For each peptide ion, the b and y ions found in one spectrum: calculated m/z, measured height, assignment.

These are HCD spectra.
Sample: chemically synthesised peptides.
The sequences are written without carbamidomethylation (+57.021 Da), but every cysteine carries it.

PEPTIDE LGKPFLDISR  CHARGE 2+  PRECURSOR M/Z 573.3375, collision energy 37
```text
171.11;10 <b2+>,
175.12;70 <y1+>,
262.15;30 <y2+>,
299.21;20 <b3+>,
375.24;200 <y3+>,
396.26;10 <b4+>,
424.24;80 <y7++>,
488.28;30 <y8++>,
490.26;60 <y4+>,
603.35;120 <y5+>,
750.41;140 <y6+>,
847.47;999 <y7+>,
1032.58;20 <y9+>
```

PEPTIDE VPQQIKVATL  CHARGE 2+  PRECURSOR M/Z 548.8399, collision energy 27
```text
132.10;140 <y1+>,
197.13;70 <b2+>,
233.15;140 <y2+>,
304.19;20 <y3+>,
325.19;20 <b3+>,
432.77;30 <b8++>,
450.78;50 <y8++>,
453.25;40 <b4+>,
499.31;999 <y9++>,
531.35;60 <y5+>,
566.33;70 <b5+>,
644.43;50 <y6+>,
694.42;30 <b6+>,
772.49;110 <y7+>,
793.49;30 <b7+>,
864.53;90 <b8+>,
900.55;90 <y8+>,
997.60;40 <y9+>
```

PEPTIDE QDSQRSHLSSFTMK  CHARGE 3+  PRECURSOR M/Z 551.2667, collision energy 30
```text
147.11;939 <y1+>,
244.09;151 <b2+>,
278.15;363 <y2+>,
379.20;182 <y3+>,
420.19;272 <b7++>,
475.74;61 <y8++>,
476.73;151 <b8++>,
520.25;151 <b9++>,
526.27;61 <y4+>,
563.77;30 <b10++>,
597.31;151 <y10++>,
613.30;242 <y5+>,
615.28;182 <b5+>,
637.30;121 <b11++>,
661.34;151 <y11++>,
687.82;212 <b12++>,
700.33;999 <y6+>,
704.85;636 <y12++>,
753.34;151 <b13++>,
762.37;605 <y13++>,
813.42;484 <y7+>,
839.38;151 <b7+>
```

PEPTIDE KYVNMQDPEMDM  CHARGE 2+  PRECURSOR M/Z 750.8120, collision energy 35
```text
150.06;629 <y1+>,
265.09;999 <y2+>,
292.17;60 <b2+>,
391.23;260 <b3+>,
396.13;170 <y3+>,
440.21;60 <b7++>,
488.73;30 <b8++>,
505.28;80 <b4+>,
622.22;260 <y5+>,
636.32;200 <b5+>,
764.38;190 <b6+>,
879.40;849 <b7+>,
1105.50;380 <b9+>,
1236.54;60 <b10+>,
1351.57;20 <b11+>
```

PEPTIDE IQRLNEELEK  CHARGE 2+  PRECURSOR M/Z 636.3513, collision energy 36
```text
147.11;373 <y1+>,
242.15;44 <b2+>,
276.16;198 <y2+>,
377.71;88 <b6++>,
389.24;110 <y3+>,
398.25;99 <b3+>,
442.24;132 <b7++>,
511.34;44 <b4+>,
518.28;66 <y4+>,
579.81;33 <y9++>,
625.38;99 <b5+>,
647.32;11 <y5+>,
754.42;252 <b6+>,
761.37;11 <y6+>,
874.45;33 <y7+>,
883.46;999 <b7+>,
996.55;362 <b8+>,
1030.55;11 <y8+>,
1125.59;351 <b9+>
```

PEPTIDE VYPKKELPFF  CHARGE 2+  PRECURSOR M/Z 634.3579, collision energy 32
```text
166.09;260 <y1+>,
263.14;180 <b2+>,
313.15;190 <y2+>,
373.22;10 <b6++>,
410.21;270 <y3+>,
429.76;40 <b7++>,
454.77;20 <y7++>,
488.29;40 <b4+>,
503.29;999 <y8++>,
523.29;80 <y4+>,
584.82;200 <y9++>,
745.42;30 <b6+>,
780.43;140 <y6+>,
858.51;100 <b7+>,
908.52;110 <y7+>,
1005.58;749 <y8+>,
1168.64;20 <y9+>
```

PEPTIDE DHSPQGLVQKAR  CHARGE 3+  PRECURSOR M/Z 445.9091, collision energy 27
```text
175.12;160 <y1+>,
187.63;20 <y3++>,
246.16;110 <y2+>,
251.66;30 <y4++>,
253.09;789 <b2+>,
283.12;20 <b5++>,
301.19;210 <y5++>,
311.63;80 <b6++>,
340.13;280 <b3+>,
357.73;30 <y6++>,
368.17;100 <b7++>,
374.25;280 <y3+>,
386.25;50 <y7++>,
450.27;70 <y8++>,
498.80;759 <y9++>,
502.31;809 <y4+>,
542.32;999 <y10++>,
601.38;529 <y5+>,
622.26;360 <b6+>,
714.46;40 <y6+>,
735.34;310 <b7+>,
771.48;230 <y7+>,
834.41;50 <b8+>,
899.54;50 <y8+>
```

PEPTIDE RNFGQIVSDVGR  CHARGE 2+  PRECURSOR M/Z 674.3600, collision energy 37
```text
175.12;317 <y1+>,
232.14;63 <y2+>,
271.15;32 <b2+>,
331.21;999 <y3+>,
358.70;32 <b6++>,
446.24;16 <y4+>,
475.24;32 <b4+>,
533.27;32 <y5+>,
603.30;111 <b5+>,
632.34;79 <y6+>,
716.38;111 <b6+>,
745.42;63 <y7+>,
815.45;63 <b7+>,
902.48;48 <b8+>,
930.50;63 <y9+>,
1017.51;634 <b9+>,
1077.57;95 <y10+>,
1173.60;63 <b11+>,
1191.61;127 <y11+>
```

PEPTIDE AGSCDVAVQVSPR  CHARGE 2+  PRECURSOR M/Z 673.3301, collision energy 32
```text
129.07;30 <b2+>,
175.12;30 <y1+>,
216.10;40 <b3+>,
272.17;130 <y2+>,
359.20;290 <y3+>,
376.13;20 <b4+>,
458.27;160 <y4+>,
491.16;110 <b5+>,
565.78;10 <y10++>,
586.33;460 <y5+>,
590.22;50 <b6+>,
661.26;60 <b7+>,
685.40;450 <y6+>,
756.44;999 <y7+>,
760.33;30 <b8+>,
855.50;310 <y8+>,
888.39;20 <b9+>,
970.53;380 <y9+>,
1130.56;70 <y10+>,
1217.59;20 <y11+>
```

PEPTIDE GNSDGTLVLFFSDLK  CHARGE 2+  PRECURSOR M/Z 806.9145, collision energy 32
```text
147.11;140 <y1+>,
172.07;320 <b2+>,
259.10;100 <b3+>,
260.20;270 <y2+>,
374.13;20 <b4+>,
375.22;110 <y3+>,
462.26;430 <y4+>,
609.32;430 <y5+>,
645.28;20 <b7+>,
721.38;20 <y13++>,
756.39;709 <y6+>,
869.48;999 <y7+>,
968.55;799 <y8+>,
1081.63;470 <y9+>,
1182.68;170 <y10+>,
1239.70;190 <y11+>,
1354.73;170 <y12+>,
1441.76;70 <y13+>
```